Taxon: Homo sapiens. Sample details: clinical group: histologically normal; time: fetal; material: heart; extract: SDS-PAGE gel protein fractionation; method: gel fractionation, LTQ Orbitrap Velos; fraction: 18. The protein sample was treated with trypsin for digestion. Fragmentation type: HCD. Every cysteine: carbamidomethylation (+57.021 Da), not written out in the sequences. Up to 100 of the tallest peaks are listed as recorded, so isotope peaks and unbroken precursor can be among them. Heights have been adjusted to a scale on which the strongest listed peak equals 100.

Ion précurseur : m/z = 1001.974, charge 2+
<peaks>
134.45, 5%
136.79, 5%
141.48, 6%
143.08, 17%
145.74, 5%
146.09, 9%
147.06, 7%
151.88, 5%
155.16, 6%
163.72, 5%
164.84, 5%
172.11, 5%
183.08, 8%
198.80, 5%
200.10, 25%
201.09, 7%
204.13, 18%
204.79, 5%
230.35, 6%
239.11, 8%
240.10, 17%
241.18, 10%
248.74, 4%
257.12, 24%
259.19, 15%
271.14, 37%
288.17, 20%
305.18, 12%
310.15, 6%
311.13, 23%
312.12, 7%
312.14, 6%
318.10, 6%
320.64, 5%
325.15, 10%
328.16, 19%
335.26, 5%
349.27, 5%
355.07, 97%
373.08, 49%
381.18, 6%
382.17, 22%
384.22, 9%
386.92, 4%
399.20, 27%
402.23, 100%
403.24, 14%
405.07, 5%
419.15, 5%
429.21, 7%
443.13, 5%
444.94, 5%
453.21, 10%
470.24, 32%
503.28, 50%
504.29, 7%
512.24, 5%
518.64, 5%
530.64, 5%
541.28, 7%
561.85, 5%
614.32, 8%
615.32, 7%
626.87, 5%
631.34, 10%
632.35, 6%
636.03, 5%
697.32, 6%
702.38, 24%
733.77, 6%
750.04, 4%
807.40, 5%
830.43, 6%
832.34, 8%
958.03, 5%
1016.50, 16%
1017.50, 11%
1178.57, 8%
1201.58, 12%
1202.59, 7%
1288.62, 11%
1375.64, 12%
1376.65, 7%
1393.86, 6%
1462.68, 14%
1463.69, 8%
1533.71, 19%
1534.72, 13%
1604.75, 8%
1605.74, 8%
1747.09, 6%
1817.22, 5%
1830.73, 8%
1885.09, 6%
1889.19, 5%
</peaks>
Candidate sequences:
#1 AAQQAASSSGQGQ(+0.98)QAQTPTGK [80%]
#2 AAQQAASSSGQGQQ(+0.98)AQTPTGK [20%]
Precursor neutral mass: 2001.933 Da
Peak annotations (top candidate):
y4	402.23
y5	503.28
b3	271.14
b5	470.24
b4	399.20
internal-AQ	200.10
y7	702.38
internal-QQ	257.12
b4-17	382.17
internal-AQQ	328.16
y16	1533.71
y2	204.13
b2	143.08
y10	1016.50
y15	1462.68
y4 isotope	403.24
y16 isotope	1534.72
y14	1375.64
y12	1201.58
y3	305.18
y10 isotope	1017.50
b5-17	453.21
y6	631.34
y4-18	384.22
y17	1604.75
y6-17	614.32
y15 isotope	1463.69
y5 isotope	504.29
y14 isotope	1376.65
y12 isotope	1202.59
internal-QAQT	429.21
y6-17 isotope	615.32
b8-18	697.32
y6 isotope	632.35
internal-AQ-28	172.11